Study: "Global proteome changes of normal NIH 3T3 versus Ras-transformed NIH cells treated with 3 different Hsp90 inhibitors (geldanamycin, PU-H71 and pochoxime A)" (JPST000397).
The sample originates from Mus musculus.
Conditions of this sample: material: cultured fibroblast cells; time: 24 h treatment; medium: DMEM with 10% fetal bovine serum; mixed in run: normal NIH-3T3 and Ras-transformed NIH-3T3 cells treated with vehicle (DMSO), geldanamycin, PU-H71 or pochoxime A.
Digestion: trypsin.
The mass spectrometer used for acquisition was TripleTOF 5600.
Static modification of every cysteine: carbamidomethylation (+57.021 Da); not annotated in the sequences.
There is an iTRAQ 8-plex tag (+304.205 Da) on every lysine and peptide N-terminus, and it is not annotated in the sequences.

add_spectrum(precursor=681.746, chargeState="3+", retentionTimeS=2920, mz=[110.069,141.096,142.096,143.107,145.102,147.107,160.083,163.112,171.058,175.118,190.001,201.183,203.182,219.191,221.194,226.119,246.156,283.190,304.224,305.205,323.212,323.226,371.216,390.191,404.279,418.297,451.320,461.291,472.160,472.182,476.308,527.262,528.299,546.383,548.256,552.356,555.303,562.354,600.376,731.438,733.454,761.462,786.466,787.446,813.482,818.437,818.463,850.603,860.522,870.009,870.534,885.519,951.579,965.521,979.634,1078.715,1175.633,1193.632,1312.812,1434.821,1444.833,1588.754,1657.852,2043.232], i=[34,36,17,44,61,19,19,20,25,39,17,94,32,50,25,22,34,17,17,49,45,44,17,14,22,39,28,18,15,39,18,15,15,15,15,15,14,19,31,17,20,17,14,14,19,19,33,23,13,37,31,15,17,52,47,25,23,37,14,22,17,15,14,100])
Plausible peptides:
1. LKEVFSMAGVVVR, 99%
Mods: only the fixed ones | Calculated mass: 2042.2172 Da | Share of listed intensity explained: 29% | Bond coverage: 10 of 12 | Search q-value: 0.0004 | Source protein: Heterogeneous nuclear ribonucleoprotein M (Hnrnpm, Q9D0E1) | Residues: 219-231 | Species: Mus musculus
Ion assignments: [(175.118, "y1"), (600.376, "y6"), (818.463, "y8"), (965.521, "y9"), (1193.632, "y11"), (813.482, "y12 2+"), (418.297, "b1"), (850.603, "b2"), (979.634, "b3"), (1078.715, "b4"), (1312.812, "b6"), (786.466, "b9 2+"), (885.519, "b11 2+"), (1175.633, "y11-H2O"), (2043.232, "parent")]